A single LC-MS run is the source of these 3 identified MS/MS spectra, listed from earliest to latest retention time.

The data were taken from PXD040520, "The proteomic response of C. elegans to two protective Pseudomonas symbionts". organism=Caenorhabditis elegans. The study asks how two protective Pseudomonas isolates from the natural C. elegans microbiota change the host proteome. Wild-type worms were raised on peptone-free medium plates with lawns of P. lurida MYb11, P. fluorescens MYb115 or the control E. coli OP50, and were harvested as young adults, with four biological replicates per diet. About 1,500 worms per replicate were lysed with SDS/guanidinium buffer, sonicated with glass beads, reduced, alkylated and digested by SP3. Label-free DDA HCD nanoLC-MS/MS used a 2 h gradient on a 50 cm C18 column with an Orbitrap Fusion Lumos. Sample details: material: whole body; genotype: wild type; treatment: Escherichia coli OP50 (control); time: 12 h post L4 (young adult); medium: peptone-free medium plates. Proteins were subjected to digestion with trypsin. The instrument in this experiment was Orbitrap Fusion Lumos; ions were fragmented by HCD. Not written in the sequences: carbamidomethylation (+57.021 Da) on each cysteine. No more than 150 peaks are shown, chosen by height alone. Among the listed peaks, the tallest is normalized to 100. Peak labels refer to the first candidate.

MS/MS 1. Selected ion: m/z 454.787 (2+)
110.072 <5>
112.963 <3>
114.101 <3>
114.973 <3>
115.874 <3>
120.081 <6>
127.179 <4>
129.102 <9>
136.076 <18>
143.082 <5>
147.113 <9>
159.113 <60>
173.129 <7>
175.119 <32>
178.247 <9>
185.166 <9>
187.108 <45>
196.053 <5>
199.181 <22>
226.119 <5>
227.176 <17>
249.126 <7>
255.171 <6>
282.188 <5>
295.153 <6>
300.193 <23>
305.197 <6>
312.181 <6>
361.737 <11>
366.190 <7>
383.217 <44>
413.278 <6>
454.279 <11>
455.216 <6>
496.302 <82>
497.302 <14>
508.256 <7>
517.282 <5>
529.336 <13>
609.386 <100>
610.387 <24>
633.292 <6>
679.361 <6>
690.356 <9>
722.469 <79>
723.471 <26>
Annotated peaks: 175.119 [y1 +R], 312.181 [y2 +H], 383.217 [y3 +A], 496.302 [y4 +I], 609.386 [y5 +L], 305.197 [y5^2], 722.469 [y6 +I], 361.737 [y6^2], 187.108 [b2 +SV], 300.193 [b3 +I], 413.278 [b4 +L], 295.153 [y2-NH3], 366.190 [y3-NH3], 159.113 [a2], 199.181 [internal IL-CO], 227.176 [internal IL], 110.072 [immonium H], 497.302 [y4 iso1], 610.387 [y5 iso1], 723.471 [y6 iso1]
Top hit: SVILIAHR
Confidence: 0.99
Elemental formula: C41H73N13O10
Matched intensity: 77%

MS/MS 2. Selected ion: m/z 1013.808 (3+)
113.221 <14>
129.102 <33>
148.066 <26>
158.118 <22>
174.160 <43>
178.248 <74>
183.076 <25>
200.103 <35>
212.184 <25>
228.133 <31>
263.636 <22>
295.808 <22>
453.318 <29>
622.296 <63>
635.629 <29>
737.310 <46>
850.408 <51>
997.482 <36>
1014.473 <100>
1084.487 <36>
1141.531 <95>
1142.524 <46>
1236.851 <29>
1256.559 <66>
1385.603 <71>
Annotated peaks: 622.296 [y5], 850.408 [y7 +ID], 997.482 [y8 +F], 1141.531 [y10 +GS], 1256.559 [y11 +D], 1385.603 [y12 +E], 200.103 [b2 +AQ], 183.076 [b2-NH3], 228.133 [internal LN]
Top hit: AQAGDTLHQQYTLNLEDGSFIDSSWSR
Confidence: 0.90
Elemental formula: C131H195N37O47
Matched intensity: 44%

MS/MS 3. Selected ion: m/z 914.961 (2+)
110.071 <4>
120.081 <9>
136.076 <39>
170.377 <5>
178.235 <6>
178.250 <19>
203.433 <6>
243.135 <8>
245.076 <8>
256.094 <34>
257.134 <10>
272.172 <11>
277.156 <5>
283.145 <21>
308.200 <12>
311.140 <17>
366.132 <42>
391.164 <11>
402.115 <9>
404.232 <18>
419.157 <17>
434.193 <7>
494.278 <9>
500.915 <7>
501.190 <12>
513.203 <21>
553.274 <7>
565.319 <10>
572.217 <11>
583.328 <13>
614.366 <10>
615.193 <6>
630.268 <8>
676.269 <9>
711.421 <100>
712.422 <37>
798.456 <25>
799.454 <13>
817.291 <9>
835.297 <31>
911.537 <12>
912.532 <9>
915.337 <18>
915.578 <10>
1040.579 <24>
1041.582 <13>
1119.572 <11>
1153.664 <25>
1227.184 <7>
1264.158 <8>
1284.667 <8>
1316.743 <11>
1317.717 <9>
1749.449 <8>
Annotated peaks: 404.232 [y3 +WAK], 614.366 [y5 +PI], 711.421 [y6 +P], 798.456 [y7 +S], 911.537 [y8 +L], 1040.579 [y9 +E], 1153.664 [y10 +I], 1316.743 [y11 +Y], 366.132 [b3 +SDY], 513.203 [b4 +F], 676.269 [b5 +Y], 243.135 [internal IE], 277.156 [internal YI], 283.145 [internal YF-CO], 308.200 [internal PPI], 311.140 [internal YF], 494.278 [internal PPIW], 565.319 [internal PPIWA], 120.081 [immonium F], 136.076 [immonium Y], 712.422 [y6 iso1], 799.454 [y7 iso1], 1041.582 [y9 iso1]
Top hit: SDYFYIELSPPIWAK
Confidence: 0.99
Elemental formula: C90H125N17O24
Matched intensity: 59%